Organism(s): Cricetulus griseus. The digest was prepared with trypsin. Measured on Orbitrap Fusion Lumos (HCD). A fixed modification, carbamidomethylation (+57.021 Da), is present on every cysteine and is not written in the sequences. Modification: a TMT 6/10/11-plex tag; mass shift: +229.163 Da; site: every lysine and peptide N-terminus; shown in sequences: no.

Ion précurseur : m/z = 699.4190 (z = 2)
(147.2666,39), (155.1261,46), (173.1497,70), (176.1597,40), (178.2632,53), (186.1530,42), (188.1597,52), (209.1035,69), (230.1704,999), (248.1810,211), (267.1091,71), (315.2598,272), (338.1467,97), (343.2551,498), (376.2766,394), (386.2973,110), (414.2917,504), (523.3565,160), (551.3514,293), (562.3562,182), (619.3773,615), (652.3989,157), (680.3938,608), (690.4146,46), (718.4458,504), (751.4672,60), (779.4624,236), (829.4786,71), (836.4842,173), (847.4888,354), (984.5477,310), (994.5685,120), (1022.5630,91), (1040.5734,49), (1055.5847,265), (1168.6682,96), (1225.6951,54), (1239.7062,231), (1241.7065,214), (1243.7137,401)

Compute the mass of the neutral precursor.
The calculation (m/z − 1.00728) × 2 returns 1396.823 Da.

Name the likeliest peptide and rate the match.
LAHEVGWK, probability 99%

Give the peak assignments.
m/z 209.1035: internal AH
m/z 230.1704: intact tag
m/z 267.1091: internal HE
m/z 315.2598: a1
m/z 338.1467: internal AHE
m/z 343.2551: b1
m/z 376.2766: y1
m/z 386.2973: a2
m/z 414.2917: b2
m/z 523.3565: a3
m/z 551.3514: b3
m/z 562.3562: y2
m/z 619.3773: y3
m/z 652.3989: a4
m/z 680.3938: b4
m/z 690.4146: prec-H2O 2+
m/z 718.4458: y4
m/z 751.4672: a5
m/z 779.4624: b5
m/z 829.4786: y5-H2O
m/z 836.4842: b6
m/z 847.4888: y5
m/z 984.5477: y6
m/z 994.5685: a7
m/z 1022.5630: b7
m/z 1055.5847: y7

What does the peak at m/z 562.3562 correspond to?
Assignment for m/z 562.3562: y2, i.e. the last 2 residues (WK), charge 1+.

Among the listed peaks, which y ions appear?
y1, y2, y3, y4, y5, y6 and y7.

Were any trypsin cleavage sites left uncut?
No.